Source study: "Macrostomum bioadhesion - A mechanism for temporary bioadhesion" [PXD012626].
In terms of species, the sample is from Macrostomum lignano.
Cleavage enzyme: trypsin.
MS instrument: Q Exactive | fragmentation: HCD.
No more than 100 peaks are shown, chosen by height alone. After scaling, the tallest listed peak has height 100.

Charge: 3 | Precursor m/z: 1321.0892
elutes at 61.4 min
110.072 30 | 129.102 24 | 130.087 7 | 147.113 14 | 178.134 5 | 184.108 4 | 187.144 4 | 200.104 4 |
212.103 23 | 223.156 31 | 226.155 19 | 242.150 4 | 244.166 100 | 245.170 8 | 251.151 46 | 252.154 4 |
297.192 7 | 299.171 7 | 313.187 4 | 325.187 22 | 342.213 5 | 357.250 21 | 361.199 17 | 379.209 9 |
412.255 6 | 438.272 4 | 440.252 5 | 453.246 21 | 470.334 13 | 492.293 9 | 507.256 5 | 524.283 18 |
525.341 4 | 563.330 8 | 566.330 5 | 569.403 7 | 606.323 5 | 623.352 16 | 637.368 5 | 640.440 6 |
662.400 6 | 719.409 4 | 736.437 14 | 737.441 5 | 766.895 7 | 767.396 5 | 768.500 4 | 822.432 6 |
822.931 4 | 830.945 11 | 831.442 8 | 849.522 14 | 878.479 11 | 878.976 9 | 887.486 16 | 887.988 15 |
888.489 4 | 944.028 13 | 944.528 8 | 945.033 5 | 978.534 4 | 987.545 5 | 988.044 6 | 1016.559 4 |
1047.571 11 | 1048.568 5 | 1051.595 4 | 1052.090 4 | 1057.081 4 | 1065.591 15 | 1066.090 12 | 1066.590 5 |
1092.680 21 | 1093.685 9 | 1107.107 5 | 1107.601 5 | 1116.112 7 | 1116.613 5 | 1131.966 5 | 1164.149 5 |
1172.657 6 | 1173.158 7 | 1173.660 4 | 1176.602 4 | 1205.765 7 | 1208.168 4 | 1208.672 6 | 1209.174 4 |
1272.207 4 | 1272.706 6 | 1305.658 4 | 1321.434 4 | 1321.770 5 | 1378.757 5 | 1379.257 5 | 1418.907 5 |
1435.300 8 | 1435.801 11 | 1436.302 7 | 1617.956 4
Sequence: HLQLAVRNDEELNKLLSGVTIAQGGVLPNIQAVLLPK
Conf.: 99%
Modifications: none
Chemical formula: C177H302N50O52
Bonds covered: 26 of 36
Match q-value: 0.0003
Residues the ladder does not order: H1-L2, R7-D9, L12-N13, G18-V19, G24-V26, P28-I30
Peaks accounted for:
110.072 immonium H
129.102 y1-H2O
130.087 y1-NH3
147.113 y1
184.108 internal PN-CO
200.104 internal AQ
212.103 internal PN
223.156 a2
226.155 y2-H2O
242.150 internal LQ
244.166 y2
245.170 y2 13C
251.151 b2
252.154 b2 13C
299.171 internal QAV
313.187 internal QLA
325.187 internal LPN
357.250 y3
361.199 b3-H2O
379.209 b3
412.255 internal QLAV
438.272 internal LPNI
453.246 internal PNIQ
470.334 y4
492.293 b4
524.283 b9^2+
563.330 b5
569.403 y5
623.352 internal PNIQAV
640.440 y6
662.400 b6
766.895 b13^2+
767.396 b13^2+ 13C
768.500 y7
822.432 b14-NH3^2+
822.931 b14-NH3^2+ 13C
830.945 b14^2+
831.442 b14^2+ 13C
878.479 b15-H2O^2+
878.976 b15-H2O^2+ 13C
887.486 b15^2+
887.988 b15^2+ 13C
888.489 b15^2+ 13C2
944.028 b16^2+
944.528 b16^2+ 13C
945.033 b16^2+ 13C2
978.534 b17-H2O^2+
987.545 b17^2+
988.044 b17^2+ 13C
1047.571 b9
1048.568 b9 13C
1057.081 b19-NH3^2+
1065.591 b19^2+
1066.090 b19^2+ 13C
1066.590 b19^2+ 13C2
1092.680 y10
1093.685 y10 13C
1107.107 b20-H2O^2+
1107.601 b20-H2O^2+ 13C
1116.112 b20^2+
1116.613 b20^2+ 13C
1164.149 b21-NH3^2+
1172.657 b21^2+
1173.158 b21^2+ 13C
1173.660 b21^2+ 13C2
1205.765 y11
1208.168 b22^2+
1208.672 b22^2+ 13C
1209.174 b22^2+ 13C2
1272.207 b23^2+
1272.706 b23^2+ 13C
1305.658 b11
1378.757 b26^2+
1379.257 b26^2+ 13C
1435.300 b27^2+
1435.801 b27^2+ 13C
1436.302 b27^2+ 13C2